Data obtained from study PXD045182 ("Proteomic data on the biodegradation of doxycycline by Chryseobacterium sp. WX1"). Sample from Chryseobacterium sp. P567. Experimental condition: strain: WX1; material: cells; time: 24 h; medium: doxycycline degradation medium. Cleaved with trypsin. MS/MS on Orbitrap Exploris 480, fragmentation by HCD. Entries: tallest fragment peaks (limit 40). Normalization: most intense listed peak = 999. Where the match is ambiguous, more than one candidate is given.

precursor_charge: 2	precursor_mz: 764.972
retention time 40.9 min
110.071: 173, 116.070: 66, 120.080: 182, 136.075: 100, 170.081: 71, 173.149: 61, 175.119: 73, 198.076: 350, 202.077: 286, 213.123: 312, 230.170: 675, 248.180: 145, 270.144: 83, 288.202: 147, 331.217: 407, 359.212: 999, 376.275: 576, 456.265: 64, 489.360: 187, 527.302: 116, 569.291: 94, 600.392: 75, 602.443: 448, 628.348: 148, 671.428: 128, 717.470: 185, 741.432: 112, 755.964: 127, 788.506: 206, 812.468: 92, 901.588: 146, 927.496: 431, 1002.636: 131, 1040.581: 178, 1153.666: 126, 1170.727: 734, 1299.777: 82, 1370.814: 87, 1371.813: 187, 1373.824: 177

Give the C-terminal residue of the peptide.
It is lysine (K).

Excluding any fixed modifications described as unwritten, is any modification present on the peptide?
Yes. Present: a TMT 6/10/11-plex tag on the N-terminus and a TMT 6/10/11-plex tag on K10.

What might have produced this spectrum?
[+229.1629]-EPATLADLIK[+229.1629]
Confidence: 99%
Alternative assignments: n/a

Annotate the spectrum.
359.212 is b1; 1170.727 is y9; 230.170 is intact tag; 376.275 is y1; 602.443 is y3; 927.496 is b7; 331.217 is a1; 788.506 is y5; 489.360 is y2; 717.470 is y4; 1040.581 is b8; 628.348 is b4; 901.588 is y6; 1002.636 is y7; 755.964 is p-H2O++; 1153.666 is b9; 527.302 is b3; 741.432 is b5; 569.291 is int. PATLAD; 812.468 is b6; 270.144 is int. PAT; 456.265 is b2

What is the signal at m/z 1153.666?
What appears at m/z 1153.666 is b9, namely the first 9 residues (EPATLADLI), charge 1+.

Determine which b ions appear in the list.
b1, b2, b3, b4, b5, b6, b7, b8 and b9.